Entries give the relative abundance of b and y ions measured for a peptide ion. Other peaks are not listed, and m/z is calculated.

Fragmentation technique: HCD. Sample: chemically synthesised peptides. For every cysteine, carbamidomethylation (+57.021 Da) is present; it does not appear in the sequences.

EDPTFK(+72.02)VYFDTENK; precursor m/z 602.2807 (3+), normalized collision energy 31
147.113: 65% <y1> | 245.077: 28% <b2> | 246.127: 30% <y4 2+> | 261.156: 97% <y2>
342.130: 17% <b3> | 377.174: 19% <y6 2+> | 395.685: 5% <b6 2+> | 443.177: 11% <b4>
491.246: 47% <y4> | 590.246: 29% <b5> | 606.273: 41% <y5> | 708.322: 2% <b11 2+>
753.341: 100% <y6> | 790.362: 29% <b6> | 889.430: 36% <b7> | 916.405: 80% <y7>
1015.473: 22% <y8> | 1675.785: 5% <y13>

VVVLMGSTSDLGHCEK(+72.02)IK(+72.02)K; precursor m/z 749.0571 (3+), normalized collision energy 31
147.113: 18% <y1> | 199.144: 100% <b2> | 298.213: 44% <b3> | 347.229: 27% <y2>
411.297: 9% <b4> | 460.313: 10% <y3> | 542.337: 2% <b5> | 543.784: 3% <y7 2+>
572.295: 4% <y8 2+> | 628.837: 1% <y9 2+> | 660.429: 7% <y4> | 780.390: 1% <y12 2+>
787.438: 1% <b8> | 789.472: 2% <y5> | 852.417: 8% <y14 2+> | 1024.014: 1% <y17 2+>
1143.583: 8% <y8> | 1296.662: 1% <b13> | 1456.692: 1% <b14>

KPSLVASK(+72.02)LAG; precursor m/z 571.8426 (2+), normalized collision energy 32
147.076: 85% <y2> | 226.155: 18% <b2> | 260.160: 17% <y3> | 274.158: 1% <y5 2+>
313.187: 18% <b3> | 426.271: 26% <b4> | 442.266: 33% <b8 2+> | 459.269: 3% <y9 2+>
460.277: 4% <y4> | 498.808: 10% <b9 2+> | 525.340: 33% <b5> | 596.377: 34% <b6>
618.346: 1% <y6> | 717.414: 2% <y7> | 883.525: 100% <b8> | 996.609: 51% <b9>

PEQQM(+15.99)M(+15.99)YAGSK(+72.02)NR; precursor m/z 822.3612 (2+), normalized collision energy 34
175.119: 61% <y1> | 227.103: 60% <b2> | 355.161: 82% <b3> | 483.220: 37% <b4>
489.278: 31% <y3> | 633.331: 59% <y5> | 704.369: 100% <y6> | 867.432: 96% <y7>